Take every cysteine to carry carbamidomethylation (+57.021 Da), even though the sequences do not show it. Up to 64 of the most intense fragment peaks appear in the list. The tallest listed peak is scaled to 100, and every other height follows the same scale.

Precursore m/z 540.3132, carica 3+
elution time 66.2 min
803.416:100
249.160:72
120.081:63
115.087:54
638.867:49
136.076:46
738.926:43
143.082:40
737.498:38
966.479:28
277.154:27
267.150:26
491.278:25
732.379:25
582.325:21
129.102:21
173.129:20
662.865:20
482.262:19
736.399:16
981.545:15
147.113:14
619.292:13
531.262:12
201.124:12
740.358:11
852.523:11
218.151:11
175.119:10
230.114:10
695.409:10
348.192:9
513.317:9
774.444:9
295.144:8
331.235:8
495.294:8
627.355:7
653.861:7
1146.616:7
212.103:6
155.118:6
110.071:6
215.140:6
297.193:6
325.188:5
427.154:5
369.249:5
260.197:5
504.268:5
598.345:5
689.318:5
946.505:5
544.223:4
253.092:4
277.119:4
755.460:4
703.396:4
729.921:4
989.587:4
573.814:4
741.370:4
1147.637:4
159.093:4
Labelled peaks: 147.11 y1+, 218.15 y2+, 331.24 y3+, 737.50 y7+, 369.25 y7++, 852.52 y8+, 989.59 y9+, 495.29 y9++, 582.33 y11++, 638.87 y12++, 695.41 y13++, 738.93 y14++, 774.44 y15++, 143.08 b2+, 230.11 b3+, 129.10 y1-H2O+, 201.12 y2-NH3+, 1146.62 y11-NH3+, 573.81 y11-NH3++, 729.92 y14-H2O++, 212.10 b3-H2O+, 325.19 b4-H2O+, 115.09 a2+, 427.15 SSHD internal, 110.07 H immonium
Candidate sequences:
#1 AASILSSHDPPIVLAK [near certain]
Elemental formula: C73H123N19O22 | Monoisotopic mass: 1617.9090 Da | Matched intensity: 38% | Residues whose order the peaks leave open: P10-V13

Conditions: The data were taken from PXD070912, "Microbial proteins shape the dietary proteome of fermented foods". The proteins underwent trypsin digestion. Spectra were recorded on Orbitrap Exploris 480 using HCD fragmentation.